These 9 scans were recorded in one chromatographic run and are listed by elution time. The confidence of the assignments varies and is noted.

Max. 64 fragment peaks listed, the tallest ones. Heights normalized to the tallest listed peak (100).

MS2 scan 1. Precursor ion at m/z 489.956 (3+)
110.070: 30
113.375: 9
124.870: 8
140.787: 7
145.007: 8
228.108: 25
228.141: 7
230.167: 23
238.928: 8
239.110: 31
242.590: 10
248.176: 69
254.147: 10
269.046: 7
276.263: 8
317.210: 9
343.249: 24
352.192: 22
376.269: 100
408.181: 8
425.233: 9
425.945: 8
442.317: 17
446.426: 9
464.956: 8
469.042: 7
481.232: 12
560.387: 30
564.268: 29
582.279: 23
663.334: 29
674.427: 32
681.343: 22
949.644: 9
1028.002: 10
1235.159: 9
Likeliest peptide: THIETVINALK[+229.1629]
Reliability: 99%
Molecular formula: C63[13C]4H115N16[15N]O19 | Calculated monoisotopic mass: 1466.8660 Da | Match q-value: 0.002 | Protein's organism: Mus musculus | Order not fixed by the main ion series: T1-H2, A9-L10
Labelled peaks: 376.269 y1, 674.427 y4, 239.110 b2, 560.387 y3, 110.070 immonium H, 564.268 b5-H2O, 663.334 b6-H2O, 230.167 intact tag, 582.279 b5, 681.343 b6, 352.192 b3, 481.232 b4

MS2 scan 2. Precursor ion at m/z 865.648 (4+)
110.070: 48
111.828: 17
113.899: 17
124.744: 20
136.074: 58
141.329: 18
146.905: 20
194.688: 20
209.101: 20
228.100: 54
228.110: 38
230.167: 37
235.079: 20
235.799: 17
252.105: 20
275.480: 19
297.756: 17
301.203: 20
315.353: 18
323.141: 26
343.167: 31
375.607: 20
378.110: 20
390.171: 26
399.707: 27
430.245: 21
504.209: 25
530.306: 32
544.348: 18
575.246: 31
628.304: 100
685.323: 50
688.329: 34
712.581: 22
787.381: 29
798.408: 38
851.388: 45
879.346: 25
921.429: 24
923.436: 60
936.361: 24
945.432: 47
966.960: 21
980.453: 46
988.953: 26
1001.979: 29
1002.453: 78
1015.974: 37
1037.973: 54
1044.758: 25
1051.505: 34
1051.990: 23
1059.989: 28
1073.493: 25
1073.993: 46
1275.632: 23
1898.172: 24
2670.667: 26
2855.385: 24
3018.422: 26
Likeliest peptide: [+229.1629]-AEM[+15.9949]N[+0.9840]GLAAQGRYEGSGDGGAAAQSLYIANHAY
Reliability: 65%
Lower-ranked matches: [+229.1629]-AEM[+15.9949]NGLAAQGRYEGSGDGGAAAQSLYIANHAY at M+1, 15%
The extra dalton could be deamidation or an isotope peak.
Protein's organism: Mus musculus
Labelled peaks (best match): 628.304 b4-CH4SO, 923.436 y28 3+, 136.074 immonium Y, 685.323 b5-CH4SO, 110.070 immonium H, 851.388 y7, 798.408 b6-CH4SO, 230.167 intact tag, 1051.505 y9, 688.329 y6, 575.246 y5, 390.171 y3, 323.141 internal-ANH, 504.209 y4, 430.245 b2, 301.203 b1

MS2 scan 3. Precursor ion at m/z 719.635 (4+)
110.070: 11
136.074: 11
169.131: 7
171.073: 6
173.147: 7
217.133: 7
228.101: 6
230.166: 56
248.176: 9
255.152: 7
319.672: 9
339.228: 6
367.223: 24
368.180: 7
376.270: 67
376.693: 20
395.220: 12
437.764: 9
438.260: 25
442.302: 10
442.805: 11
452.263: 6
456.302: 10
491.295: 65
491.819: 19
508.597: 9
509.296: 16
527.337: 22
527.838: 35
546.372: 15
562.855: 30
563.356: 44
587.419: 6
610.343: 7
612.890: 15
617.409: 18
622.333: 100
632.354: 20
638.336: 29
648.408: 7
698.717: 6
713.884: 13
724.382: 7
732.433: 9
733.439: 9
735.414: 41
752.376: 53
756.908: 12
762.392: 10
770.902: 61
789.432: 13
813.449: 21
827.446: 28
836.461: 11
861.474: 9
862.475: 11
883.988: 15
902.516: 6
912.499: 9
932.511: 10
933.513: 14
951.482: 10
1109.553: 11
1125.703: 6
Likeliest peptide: [+229.1629]-HAAENPGK[+229.1629]YNILGTN[+0.9840]TIMDK[+229.1629]
Reliability: 98%
Molecular formula: C118[13C]12H210N29[15N]3O38S | Calculated monoisotopic mass: 2874.5518 Da | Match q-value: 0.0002 | Protein's organism: Mus musculus | Order not fixed by the main ion series: P6-K8
Labelled peaks: 622.333 y3, 376.270 y1, 491.295 y2, 770.902 b10 2+, 230.166 intact tag, 752.376 b5, 735.414 y4, 638.336 b4, 827.446 b11 2+, 438.260 b2, 367.223 b1, 376.693 b5 2+, 632.354 b8 2+, 509.296 b3, 883.988 b12 2+, 789.432 internal-PGK[+229.1629]YN, 713.884 b9 2+, 836.461 y5, 1109.553 y8, 110.070 immonium H, 136.074 immonium Y, 951.482 y6, 762.392 b10-NH3 2+, 319.672 b4 2+, 912.499 b13 2+, 724.382 a5, 610.343 a4, 368.180 b5-NH3 2+, 255.152 b3 2+, 339.228 a1, 902.516 internal-PGK[+229.1629]YNI

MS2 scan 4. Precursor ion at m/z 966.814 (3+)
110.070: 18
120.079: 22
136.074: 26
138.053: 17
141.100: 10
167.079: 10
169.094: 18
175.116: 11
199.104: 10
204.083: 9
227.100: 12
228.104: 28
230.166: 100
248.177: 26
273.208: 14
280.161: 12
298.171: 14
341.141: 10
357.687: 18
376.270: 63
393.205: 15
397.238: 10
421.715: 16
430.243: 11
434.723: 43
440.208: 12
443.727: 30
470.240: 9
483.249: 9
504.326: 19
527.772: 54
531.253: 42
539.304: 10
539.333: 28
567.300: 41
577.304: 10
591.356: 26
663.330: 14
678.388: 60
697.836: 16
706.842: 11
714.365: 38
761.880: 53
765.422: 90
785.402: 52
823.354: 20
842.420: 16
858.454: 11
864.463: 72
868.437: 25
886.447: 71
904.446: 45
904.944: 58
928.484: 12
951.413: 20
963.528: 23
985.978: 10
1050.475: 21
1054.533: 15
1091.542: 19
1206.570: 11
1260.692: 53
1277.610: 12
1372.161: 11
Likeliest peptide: [+229.1629]-ADDYEQVK[+229.1629]N[+0.9840]VADYYPEYK[+229.1629]
Reliability: 99%
Molecular formula: C124[13C]12H199N24[15N]3O42 | Calculated monoisotopic mass: 2897.4580 Da | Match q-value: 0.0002 | Protein's organism: Mus musculus | Order not fixed by the main ion series: A1-D3, Y4-E5, K8-N9, P15-E16
Labelled peaks: 230.166 intact tag, 765.422 y4, 376.270 y1, 904.944 b12 2+ 13C, 761.880 b9 2+, 904.446 b12 2+, 531.253 b3, 539.333 y2, 136.074 immonium Y, 1050.475 b7, 823.354 b5, 951.413 b6, 1091.542 y6, 273.208 a1, 1277.610 y8, 928.484 y5, 1206.570 y7, 985.978 b13 2+

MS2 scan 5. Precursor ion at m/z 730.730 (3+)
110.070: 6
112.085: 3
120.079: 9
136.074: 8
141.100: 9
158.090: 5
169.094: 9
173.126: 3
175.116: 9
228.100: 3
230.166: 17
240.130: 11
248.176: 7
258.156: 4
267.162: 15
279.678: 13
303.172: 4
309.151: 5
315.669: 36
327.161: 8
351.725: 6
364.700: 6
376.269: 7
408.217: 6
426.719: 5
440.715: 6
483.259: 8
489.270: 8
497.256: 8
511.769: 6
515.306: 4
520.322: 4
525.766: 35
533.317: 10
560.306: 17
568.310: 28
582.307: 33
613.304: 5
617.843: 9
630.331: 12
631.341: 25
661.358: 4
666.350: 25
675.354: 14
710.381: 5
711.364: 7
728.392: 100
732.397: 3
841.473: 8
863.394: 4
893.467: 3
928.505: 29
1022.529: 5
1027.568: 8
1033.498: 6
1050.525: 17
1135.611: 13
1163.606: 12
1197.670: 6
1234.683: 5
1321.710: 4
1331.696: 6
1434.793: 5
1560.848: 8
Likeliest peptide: [+229.1629]-ERN[+0.9840]SYLGLVSLPAASVAGR
Reliability: 98%
Molecular formula: C93[13C]4H161N26[15N]O30 | Calculated monoisotopic mass: 2189.2007 Da | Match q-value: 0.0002 | Protein's organism: Mus musculus | Order not fixed by the main ion series: E1-R2, S4-Y5, S15-V16, A17-G18
Labelled peaks: 728.392 y8, 315.669 b3 2+, 525.766 b7 2+, 582.307 b8 2+, 928.505 y10, 666.350 b10-H2O 2+, 631.341 y7, 1050.525 b7, 230.166 intact tag, 560.306 y6, 675.354 b10 2+, 1135.611 a8, 630.331 b3, 1163.606 b8, 240.130 internal-PAA, 175.116 y1, 169.094 internal-PA, 141.100 internal-PA-CO, 841.473 y9, 489.270 y5, 1027.568 y11, 136.074 immonium Y, 327.161 internal-PAAS, 497.256 b6 2+, 1560.848 y16, 711.364 y8-NH3, 1197.670 y13, 1331.696 b10-H2O, 440.715 b5 2+, 1033.498 b7-NH3, 364.700 y8 2+, 613.304 b3-NH3, 158.090 y1-NH3, 1022.529 a7, 710.381 y8-H2O, 303.172 y3, 515.306 b2, 258.156 b2 2+, 863.394 b5-NH3, 112.085 immonium R-NH3

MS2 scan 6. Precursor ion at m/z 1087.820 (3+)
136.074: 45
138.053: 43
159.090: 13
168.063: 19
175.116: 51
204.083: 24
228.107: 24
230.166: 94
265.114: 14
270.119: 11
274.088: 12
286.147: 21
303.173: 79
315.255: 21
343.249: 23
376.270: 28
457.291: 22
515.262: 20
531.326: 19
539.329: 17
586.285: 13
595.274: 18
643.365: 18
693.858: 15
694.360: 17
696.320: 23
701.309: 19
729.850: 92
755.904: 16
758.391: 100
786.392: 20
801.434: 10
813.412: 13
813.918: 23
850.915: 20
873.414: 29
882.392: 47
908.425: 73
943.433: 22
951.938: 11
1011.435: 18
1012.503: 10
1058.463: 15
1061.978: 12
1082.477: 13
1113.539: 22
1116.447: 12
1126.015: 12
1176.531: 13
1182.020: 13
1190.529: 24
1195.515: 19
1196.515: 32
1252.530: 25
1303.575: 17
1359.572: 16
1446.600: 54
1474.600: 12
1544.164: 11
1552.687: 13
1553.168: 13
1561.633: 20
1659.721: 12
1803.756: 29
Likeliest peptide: [+229.1629]-LNWDDRTVNDLEDSYGQQ[+0.9840]WTYEQR
Reliability: 98%
Molecular formula: C139[13C]4H206N37[15N]O50 | Calculated monoisotopic mass: 3260.4850 Da | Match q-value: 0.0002 | Protein's organism: Mus musculus | Order not fixed by the main ion series: T7-D10, Y21-E22
Labelled peaks: 758.391 b4, 230.166 intact tag, 729.850 b10 2+, 303.173 y2, 908.425 b13 2+, 1446.600 y11, 175.116 y1, 882.392 y6, 136.074 immonium Y, 1196.515 y9, 1803.756 y14, 873.414 b5, 1252.530 y20 2+, 1190.529 b18 2+, 343.249 b1, 696.320 y5, 1113.539 b7-NH3, 457.291 b2, 943.433 b14-NH3 2+, 315.255 a1, 286.147 y2-NH3, 515.262 b6 2+, 850.915 b12 2+, 786.392 b11 2+, 1561.633 y12, 1011.435 y7, 595.274 y4, 643.365 b3, 1359.572 y10, 265.114 internal-TY, 159.090 immonium W, 1182.020 b18-NH3 2+, 1061.978 b16 2+, 1126.015 b17 2+, 951.938 b14 2+, 1544.164 b23 2+

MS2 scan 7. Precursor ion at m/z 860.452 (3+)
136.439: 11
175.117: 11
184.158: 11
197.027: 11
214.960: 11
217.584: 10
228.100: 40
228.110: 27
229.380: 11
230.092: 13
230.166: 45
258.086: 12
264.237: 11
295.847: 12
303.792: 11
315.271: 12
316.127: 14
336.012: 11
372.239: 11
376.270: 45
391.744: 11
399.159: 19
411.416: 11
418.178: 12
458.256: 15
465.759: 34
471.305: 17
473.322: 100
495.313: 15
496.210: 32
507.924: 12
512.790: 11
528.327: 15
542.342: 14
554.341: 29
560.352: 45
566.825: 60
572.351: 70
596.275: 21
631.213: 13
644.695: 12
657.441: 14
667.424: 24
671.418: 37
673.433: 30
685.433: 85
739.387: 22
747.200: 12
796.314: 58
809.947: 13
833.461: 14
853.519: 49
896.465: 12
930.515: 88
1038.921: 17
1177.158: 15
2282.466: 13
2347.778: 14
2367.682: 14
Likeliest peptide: [+229.1629]-AAVTIPAPPWDGAGDPC[+57.0215]LSPK[+229.1629] at M+1
Reliability: 99%
Molecular formula: C111[13C]8H186N26[15N]2O33S | Calculated monoisotopic mass: 2577.3667 Da | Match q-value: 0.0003 | Order not fixed by the main ion series: A1-A2, P6-A7, P8-D15
Labelled peaks: 473.322 y2, 930.515 y6, 685.433 b5, 572.351 b4, 853.519 b7, 560.352 y3, 376.270 y1, 230.166 intact tag, 465.759 y6 2+, 496.210 internal-PPWD, 673.433 y4, 554.341 b4-H2O, 667.424 b5-H2O, 399.159 internal-PWD, 471.305 b3, 657.441 a5, 542.342 y3-H2O, 833.461 y5, 230.092 internal-PC[+57.0215]-CO, 258.086 internal-PC[+57.0215], 372.239 b2

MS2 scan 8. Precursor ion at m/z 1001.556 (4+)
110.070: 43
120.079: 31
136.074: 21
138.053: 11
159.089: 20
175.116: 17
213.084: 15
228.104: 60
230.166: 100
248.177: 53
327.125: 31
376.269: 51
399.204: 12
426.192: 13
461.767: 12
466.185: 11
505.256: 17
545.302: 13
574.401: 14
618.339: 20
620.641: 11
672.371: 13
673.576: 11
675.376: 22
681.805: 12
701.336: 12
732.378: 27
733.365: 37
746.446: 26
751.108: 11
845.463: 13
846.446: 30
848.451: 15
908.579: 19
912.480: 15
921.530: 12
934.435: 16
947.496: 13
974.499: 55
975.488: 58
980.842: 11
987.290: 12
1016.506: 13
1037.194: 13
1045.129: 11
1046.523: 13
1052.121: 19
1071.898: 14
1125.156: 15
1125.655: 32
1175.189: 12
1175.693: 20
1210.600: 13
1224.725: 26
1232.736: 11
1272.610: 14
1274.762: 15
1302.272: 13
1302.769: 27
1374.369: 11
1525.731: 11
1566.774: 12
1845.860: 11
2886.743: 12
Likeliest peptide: [+229.1629]-GMSLNLEPDNVGVVVFGN[+0.9840]DK[+229.1629]LIK[+229.1629]EGDVVK[+229.1629]
Reliability: 80%
Labelled peaks: 230.166 intact tag, 974.499 b7, 376.269 y1, 1125.655 y14 2+, 327.125 internal-PDN, 120.079 immonium F, 1302.769 y18 2+, 732.378 b5, 746.446 y5, 1224.725 y16 2+, 1175.693 y15 2+ 13C, 618.339 b4, 908.579 y10 2+, 1052.121 y13 2+, 505.256 b3, 574.401 y3, 845.463 b6, 426.192 internal-PDNV, 1175.189 y15 2+, 1232.736 y7

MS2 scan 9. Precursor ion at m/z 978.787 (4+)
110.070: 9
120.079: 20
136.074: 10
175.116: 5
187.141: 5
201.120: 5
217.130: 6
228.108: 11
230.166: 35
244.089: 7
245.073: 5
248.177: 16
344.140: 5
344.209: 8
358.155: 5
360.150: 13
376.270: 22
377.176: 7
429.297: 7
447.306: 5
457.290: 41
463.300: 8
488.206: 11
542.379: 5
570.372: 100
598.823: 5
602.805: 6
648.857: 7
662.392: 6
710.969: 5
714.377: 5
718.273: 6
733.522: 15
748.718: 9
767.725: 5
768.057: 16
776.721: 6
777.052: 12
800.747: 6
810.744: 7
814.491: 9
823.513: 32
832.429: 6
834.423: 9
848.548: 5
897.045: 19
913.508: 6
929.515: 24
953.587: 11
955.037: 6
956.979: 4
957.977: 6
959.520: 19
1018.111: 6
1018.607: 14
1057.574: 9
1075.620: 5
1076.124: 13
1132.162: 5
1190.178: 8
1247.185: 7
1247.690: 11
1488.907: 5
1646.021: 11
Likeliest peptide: [+229.1629]-NIIPFDQM[+15.9949]TIDDLN[+0.9840]EIFPETK[+229.1629]LDK[+229.1629]K[+229.1629] at M+1
Reliability: 75%
Lower-ranked matches: [+229.1629]-NIIPFDQM[+15.9949]TIDDLNEIFPETK[+229.1629]LDK[+229.1629]K[+229.1629] at M+2, 10%
The extra dalton could be deamidation or an isotope peak.
Protein's organism: Mus musculus
Labelled peaks (best match): 570.372 b3, 457.290 b2, 230.166 intact tag, 823.513 y8 2+, 929.515 b6, 376.270 y1, 120.079 immonium F, 897.045 y9 2+, 733.522 y2, 1018.607 y11 2+ 13C, 1076.124 y12 2+ 13C, 360.150 internal-PFD, 1247.690 y15 2+ 13C, 488.206 internal-PFDQ, 1646.021 y8, 953.587 y10 2+, 814.491 b5, 1057.574 b7, 344.209 b1, 429.297 a2, 244.089 internal-DQ, 1247.185 y15 2+, 1018.111 y11 2+, 913.508 internal-PETK[+229.1629]LD, 1132.162 y13 2+, 1075.620 y12 2+, 358.155 internal-LN[+0.9840]E, 848.548 y3, 245.073 internal-N[+0.9840]E, 542.379 a3, 344.140 internal-IDD

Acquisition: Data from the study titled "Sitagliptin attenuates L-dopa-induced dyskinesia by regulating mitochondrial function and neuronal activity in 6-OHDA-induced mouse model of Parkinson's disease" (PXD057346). The sample analysed here came from Mus musculus. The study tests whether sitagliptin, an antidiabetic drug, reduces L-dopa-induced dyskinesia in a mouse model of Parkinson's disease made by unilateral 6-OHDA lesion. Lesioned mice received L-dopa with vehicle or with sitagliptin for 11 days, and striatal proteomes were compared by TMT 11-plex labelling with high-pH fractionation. Striatal proteins digested on S-Trap with trypsin/LysC, TMT 11-plex labelled, pooled, high-pH reversed-phase fractionated into 24 fractions; nanoLC on C18 with Orbitrap Exploris 240 plus FAIMS Pro (CV -45/-60), HCD MS/MS. The sample: run type: fraction series; material: striatum; mixed conditions: vehicle + L-dopa and sitagliptin + L-dopa; fraction: fraction 07. Digest: trypsin. Instrument used: Orbitrap Exploris 240. Fragmentation used: HCD.